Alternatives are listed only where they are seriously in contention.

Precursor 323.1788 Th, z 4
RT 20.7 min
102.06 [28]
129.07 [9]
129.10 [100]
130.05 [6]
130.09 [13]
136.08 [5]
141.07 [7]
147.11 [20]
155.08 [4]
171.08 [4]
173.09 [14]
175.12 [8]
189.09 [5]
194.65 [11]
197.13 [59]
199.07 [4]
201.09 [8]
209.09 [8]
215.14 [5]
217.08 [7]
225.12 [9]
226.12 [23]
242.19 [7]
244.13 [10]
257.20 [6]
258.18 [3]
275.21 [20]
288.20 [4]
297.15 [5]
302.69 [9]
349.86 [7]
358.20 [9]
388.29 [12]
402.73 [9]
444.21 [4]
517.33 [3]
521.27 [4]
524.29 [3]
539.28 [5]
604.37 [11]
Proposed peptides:
* ELDKAESEIKK 0.99
Elemental formula: C55H96N14O21; Precursor error: -1.0 ppm; Cleavages seen: 7 of 10; Taxon: Homo sapiens; Neutral mass: 1288.686 Da; Stretches of unproven order: E1-L2, D3-K4, A5-E6
Peak assignments: y1-18 = 129.10, a1 = 102.06, y1 = 147.11, y2 = 275.21, y1-17 = 130.09, y3 = 388.29, y3(2+) = 194.65, y5 = 604.37, b2-18 = 225.12, y5(2+) = 302.69, y6-18(2+) = 358.20, y7(2+) = 402.73, y9(3+) = 349.86, y2-18 = 257.20, a2 = 215.14, b5-18 = 539.28, internal DKAE = 444.21, y2-17 = 258.18, y4 = 517.33, y9(2+) = 524.29

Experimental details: In terms of species, the sample is from Homo sapiens. Conditions of this sample: method: strong cation exchange fractionation; extract: strong cation exchange peptide fraction; fraction: SCX fraction 4. Digested with trypsin. How were the ions fragmented? By HCD.